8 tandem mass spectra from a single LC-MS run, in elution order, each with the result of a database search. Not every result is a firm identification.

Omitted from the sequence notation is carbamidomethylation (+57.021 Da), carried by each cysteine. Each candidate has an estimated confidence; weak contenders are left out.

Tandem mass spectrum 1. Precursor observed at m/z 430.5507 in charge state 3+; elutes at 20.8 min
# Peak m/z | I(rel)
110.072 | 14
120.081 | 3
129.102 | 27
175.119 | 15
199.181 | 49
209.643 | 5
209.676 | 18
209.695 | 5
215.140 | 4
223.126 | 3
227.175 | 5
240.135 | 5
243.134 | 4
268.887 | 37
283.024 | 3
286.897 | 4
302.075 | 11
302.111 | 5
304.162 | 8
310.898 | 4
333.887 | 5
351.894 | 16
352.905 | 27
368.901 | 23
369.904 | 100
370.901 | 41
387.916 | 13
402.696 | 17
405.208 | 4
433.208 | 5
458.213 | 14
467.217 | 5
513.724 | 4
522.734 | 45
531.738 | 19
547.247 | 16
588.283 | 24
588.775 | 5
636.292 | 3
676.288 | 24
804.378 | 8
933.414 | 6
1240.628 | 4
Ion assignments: 175.12 is y1; 199.18 is a2; 227.18 is b2; 304.16 is y2; 402.70 is y6++; 433.21 is y3; 458.21 is y7-H2O++; 467.22 is y7++; 522.73 is y8-H2O++; 531.74 is y8++; 547.25 is y4; 588.28 is y9++; 676.29 is y5; 804.38 is y6
Peptide candidates:
1. IIEEKENEER as its M+1 isotope, probability 0.99

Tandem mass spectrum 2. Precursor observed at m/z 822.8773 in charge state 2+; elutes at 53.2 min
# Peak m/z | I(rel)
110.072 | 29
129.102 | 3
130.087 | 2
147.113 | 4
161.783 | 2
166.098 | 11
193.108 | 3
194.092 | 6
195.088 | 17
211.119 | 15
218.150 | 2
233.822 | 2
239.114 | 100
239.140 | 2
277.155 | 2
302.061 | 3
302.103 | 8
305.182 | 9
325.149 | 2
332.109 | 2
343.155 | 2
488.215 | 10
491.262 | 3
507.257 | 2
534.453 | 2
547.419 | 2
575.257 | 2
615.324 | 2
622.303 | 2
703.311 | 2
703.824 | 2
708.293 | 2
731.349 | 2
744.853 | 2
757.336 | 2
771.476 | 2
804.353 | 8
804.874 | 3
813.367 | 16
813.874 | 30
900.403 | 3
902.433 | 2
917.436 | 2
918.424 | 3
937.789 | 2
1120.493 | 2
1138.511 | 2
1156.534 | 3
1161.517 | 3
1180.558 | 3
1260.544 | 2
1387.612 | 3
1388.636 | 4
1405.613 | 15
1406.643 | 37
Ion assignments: 110.07 is immonium H; 129.10 is y1-H2O; 130.09 is y1-NH3; 147.11 is y1; 211.12 is a2; 218.15 is y2; 239.11 is b2; 305.18 is y3; 332.11 is int ESD; 507.26 is y4; 575.26 is b6-H2O; 703.82 is y13++; 813.87 is prec-H2O++; 918.42 is b9-H2O; 1120.49 is b11-H2O; 1138.51 is b11; 1180.56 is y11; 1388.64 is y13-H2O; 1406.64 is y13
Peptide candidates:
1. HTPEGATLESDW[+15.9949]SAK, probability 0.40
2. anything else, probability 0.60

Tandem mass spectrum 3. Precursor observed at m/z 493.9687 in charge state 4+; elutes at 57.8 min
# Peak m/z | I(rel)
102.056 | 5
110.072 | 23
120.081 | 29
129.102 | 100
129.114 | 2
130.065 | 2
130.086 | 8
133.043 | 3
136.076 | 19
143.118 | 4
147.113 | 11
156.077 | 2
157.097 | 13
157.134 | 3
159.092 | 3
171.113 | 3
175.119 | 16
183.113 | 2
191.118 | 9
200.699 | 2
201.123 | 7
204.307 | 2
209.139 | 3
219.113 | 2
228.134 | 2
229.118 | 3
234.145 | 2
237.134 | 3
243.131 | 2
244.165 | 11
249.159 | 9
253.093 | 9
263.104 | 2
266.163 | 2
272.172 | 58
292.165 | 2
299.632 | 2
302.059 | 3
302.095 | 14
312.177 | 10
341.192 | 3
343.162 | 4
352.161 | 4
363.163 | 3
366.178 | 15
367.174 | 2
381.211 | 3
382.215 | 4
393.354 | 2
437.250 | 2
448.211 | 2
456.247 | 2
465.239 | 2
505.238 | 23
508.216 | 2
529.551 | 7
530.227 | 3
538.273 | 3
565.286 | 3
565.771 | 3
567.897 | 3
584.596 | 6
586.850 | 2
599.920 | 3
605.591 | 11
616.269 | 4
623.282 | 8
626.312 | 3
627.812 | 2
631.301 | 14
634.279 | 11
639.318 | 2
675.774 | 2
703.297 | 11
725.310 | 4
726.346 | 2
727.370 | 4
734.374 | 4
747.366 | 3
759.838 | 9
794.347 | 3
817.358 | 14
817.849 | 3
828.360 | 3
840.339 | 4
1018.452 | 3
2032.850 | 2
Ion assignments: 102.06 is immonium E; 110.07 is immonium H; 120.08 is immonium F; 129.10 is a2; 130.09 is y1-NH3; 133.04 is immonium C(cam); 147.11 is y1; 157.10 is b2; 266.16 is y2-H2O; 341.19 is y3; 352.16 is int DHV; 363.16 is y6++; 366.18 is int LDH; 529.55 is y13+++; 565.29 is y5; 567.90 is y14+++; 605.59 is y15+++; 675.77 is y11++; 725.31 is y6; 840.34 is y7
Peptide candidates:
1. GVLDHVSEM[+15.9949]FDCSHGHK as its M+2 isotope, probability 0.95

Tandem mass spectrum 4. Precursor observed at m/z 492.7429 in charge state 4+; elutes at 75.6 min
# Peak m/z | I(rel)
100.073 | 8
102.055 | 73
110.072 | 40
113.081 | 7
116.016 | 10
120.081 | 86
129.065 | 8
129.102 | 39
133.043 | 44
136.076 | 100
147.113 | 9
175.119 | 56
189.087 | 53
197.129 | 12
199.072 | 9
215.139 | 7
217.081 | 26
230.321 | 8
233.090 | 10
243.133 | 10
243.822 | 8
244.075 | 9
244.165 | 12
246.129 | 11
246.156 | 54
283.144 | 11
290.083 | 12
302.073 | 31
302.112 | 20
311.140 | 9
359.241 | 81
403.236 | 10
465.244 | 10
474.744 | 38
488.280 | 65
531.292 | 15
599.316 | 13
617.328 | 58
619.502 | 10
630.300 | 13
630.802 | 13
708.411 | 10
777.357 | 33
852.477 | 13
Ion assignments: 102.06 is immonium E; 110.07 is immonium H; 120.08 is immonium F; 133.04 is immonium C(cam); 136.08 is immonium Y; 175.12 is y1; 215.14 is int LE-CO; 243.13 is int LE; 246.16 is y2; 283.14 is int FY-CO; 290.08 is int EC; 311.14 is int FY; 359.24 is y3; 474.74 is b7++; 488.28 is y4; 531.29 is b8++; 599.32 is y5-H2O; 617.33 is y5; 777.36 is y6
Peptide candidates:
1. KVHLFYCLECEELAR as its M+1 isotope, probability 0.99

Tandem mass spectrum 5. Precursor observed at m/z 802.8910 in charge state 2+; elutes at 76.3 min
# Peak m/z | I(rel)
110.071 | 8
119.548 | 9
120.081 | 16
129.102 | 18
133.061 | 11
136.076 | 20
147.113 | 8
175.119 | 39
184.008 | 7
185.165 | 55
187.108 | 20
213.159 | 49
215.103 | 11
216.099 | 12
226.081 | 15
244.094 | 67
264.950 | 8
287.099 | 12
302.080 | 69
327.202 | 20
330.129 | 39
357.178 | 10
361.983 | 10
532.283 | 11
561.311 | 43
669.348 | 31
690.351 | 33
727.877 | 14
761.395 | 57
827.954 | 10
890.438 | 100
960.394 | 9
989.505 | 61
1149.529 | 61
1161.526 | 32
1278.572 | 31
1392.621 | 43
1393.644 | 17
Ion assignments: 175.12 is y1; 185.17 is a2; 213.16 is b2; 216.10 is int NE-CO; 226.08 is int NE-H2O; 244.09 is int NE; 327.20 is b3; 330.13 is int EAE; 357.18 is int LNE; 561.31 is y4; 690.35 is y5; 761.40 is y6; 890.44 is y7; 989.51 is y8; 1149.53 is y9; 1278.57 is y10; 1392.62 is y11
Peptide candidates:
1. VLNECVEAEAW[+15.9949]LR, probability 0.70
2. anything else, probability 0.30

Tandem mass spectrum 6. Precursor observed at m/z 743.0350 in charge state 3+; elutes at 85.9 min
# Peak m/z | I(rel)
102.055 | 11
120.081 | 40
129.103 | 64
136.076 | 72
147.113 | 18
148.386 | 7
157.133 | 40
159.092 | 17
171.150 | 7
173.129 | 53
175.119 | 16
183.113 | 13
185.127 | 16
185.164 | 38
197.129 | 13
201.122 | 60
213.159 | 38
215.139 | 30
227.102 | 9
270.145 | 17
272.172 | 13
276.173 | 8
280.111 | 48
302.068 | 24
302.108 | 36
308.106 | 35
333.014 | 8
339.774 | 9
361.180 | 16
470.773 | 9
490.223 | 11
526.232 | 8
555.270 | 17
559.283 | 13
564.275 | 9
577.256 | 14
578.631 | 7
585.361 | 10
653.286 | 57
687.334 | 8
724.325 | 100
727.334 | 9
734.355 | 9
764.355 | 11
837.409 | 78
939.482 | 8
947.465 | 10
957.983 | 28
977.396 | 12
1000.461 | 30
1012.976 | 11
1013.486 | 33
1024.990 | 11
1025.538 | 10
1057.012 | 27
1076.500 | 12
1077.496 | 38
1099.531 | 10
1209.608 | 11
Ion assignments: 102.06 is immonium E; 136.08 is immonium Y; 157.13 is int LA-CO; 173.13 is a2; 175.12 is y1; 183.11 is b2-H2O; 185.13 is int LA; 201.12 is b2; 270.15 is b3-H2O; 361.18 is y3; 490.22 is y4; 555.27 is b11-H2O++; 564.28 is b11++; 653.29 is y5; 724.33 is y6; 764.36 is y13++; 837.41 is y7; 1000.46 is y8; 1013.49 is y18++; 1057.01 is y19++; 1099.53 is y9; 1209.61 is b12-NH3
Peptide candidates:
1. ISSLNLAHGSM[+15.9949]VYLAYEGER as its M+1 isotope, probability 0.99

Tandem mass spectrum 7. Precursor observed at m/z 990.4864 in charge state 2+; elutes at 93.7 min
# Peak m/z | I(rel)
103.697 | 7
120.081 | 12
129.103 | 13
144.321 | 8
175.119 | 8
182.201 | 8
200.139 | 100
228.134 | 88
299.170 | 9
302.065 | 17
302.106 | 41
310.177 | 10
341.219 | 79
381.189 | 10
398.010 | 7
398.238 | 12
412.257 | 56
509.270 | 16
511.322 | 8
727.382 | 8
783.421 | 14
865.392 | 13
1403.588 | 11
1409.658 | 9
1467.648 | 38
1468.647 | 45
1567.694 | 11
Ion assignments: 120.08 is immonium F; 129.10 is y1-H2O; 200.14 is a2; 228.13 is b2; 310.18 is y2; 341.22 is b3; 412.26 is b4; 509.27 is y4; 511.32 is b5; 1467.65 is y12; 1468.65 is y12 isotope
Peptide candidates:
1. NIIAVGFDM[+15.9949]DYTLAQYK as its M+2 isotope, probability 0.90

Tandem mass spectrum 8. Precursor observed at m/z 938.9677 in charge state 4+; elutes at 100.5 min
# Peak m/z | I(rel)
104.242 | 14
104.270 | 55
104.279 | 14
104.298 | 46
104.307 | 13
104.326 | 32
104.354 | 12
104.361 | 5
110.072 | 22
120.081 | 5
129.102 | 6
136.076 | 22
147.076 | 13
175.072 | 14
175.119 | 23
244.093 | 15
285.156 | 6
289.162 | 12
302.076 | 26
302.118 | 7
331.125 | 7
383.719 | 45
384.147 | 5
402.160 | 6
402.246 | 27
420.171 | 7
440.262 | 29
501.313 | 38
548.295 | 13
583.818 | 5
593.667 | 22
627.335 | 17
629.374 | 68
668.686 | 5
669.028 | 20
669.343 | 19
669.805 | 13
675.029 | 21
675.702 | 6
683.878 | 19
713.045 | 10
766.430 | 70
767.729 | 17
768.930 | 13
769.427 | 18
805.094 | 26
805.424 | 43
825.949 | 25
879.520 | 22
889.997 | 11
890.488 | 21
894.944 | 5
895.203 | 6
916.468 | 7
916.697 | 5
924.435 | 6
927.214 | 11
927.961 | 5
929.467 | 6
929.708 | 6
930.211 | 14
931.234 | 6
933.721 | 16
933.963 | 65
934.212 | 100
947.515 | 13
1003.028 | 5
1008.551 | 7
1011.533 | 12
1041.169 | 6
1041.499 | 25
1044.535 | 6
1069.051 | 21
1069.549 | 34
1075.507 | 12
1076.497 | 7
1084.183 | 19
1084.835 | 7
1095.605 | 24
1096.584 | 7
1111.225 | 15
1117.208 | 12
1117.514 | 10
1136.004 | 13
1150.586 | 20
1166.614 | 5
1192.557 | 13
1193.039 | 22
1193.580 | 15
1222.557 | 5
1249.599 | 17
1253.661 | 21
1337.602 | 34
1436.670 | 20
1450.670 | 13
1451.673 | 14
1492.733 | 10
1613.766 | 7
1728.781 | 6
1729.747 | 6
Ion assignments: 110.07 is immonium H; 120.08 is immonium F; 136.08 is immonium Y; 147.08 is a2; 175.07 is b2; 175.12 is y1; 244.09 is b3-H2O; 285.16 is int NGL; 289.16 is y2; 331.13 is b4-H2O; 383.72 is y6++; 402.16 is b5-H2O; 402.25 is y3; 420.17 is b5; 440.26 is y7++; 501.31 is y4; 548.30 is y9++; 583.82 is y10++; 593.67 is y16+++; 627.34 is y11++; 629.37 is y5; 683.88 is y12++; 713.05 is y19+++; 766.43 is y6; 768.93 is y14++; 769.43 is y14++ isotope; 805.09 is y21+++; 805.42 is y21+++ isotope; 825.95 is y15++; 879.52 is y7; 890.00 is y16++; 933.72 is prec-H2O++++; 933.96 is prec-NH3++++; 934.21 is prec-NH3++++ isotope; 947.52 is y17++; 1003.03 is y18-NH3++; 1008.55 is y8; 1011.53 is y18++; 1041.17 is b29+++; 1041.50 is b29+++ isotope; 1069.05 is y19++; 1069.55 is y19++ isotope; 1075.51 is b11; 1095.61 is y9; 1136.00 is b21++; 1150.59 is y20++; 1166.61 is y10; 1192.56 is b22++; 1222.56 is b12; 1253.66 is y11; 1337.60 is b13; 1450.67 is b14; 1451.67 is b14 isotope; 1492.73 is b28++; 1613.77 is b15; 1728.78 is b16
Peptide candidates:
1. SSSSAAEIRDAFDLYDQDKNGLISASELHQVLNR as its M+3 isotope, probability 0.99

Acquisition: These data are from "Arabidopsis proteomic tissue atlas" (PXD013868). Material from Arabidopsis thaliana was analysed. Atlas of the proteome and phosphoproteome of 30 tissues of Arabidopsis thaliana Col-0, with protein complex profiling by size-exclusion chromatography in leaf, flower and root, and a seed protein chase experiment with cycloheximide or MG132 over 8 to 24 h. Each sample was deeply fractionated offline, so runs are fractions of samples. Sample details: strain: Columbia-0; genotype: wild type. The digest was prepared with trypsin. Fragmentation by HCD; spectra measured on Q Exactive HF.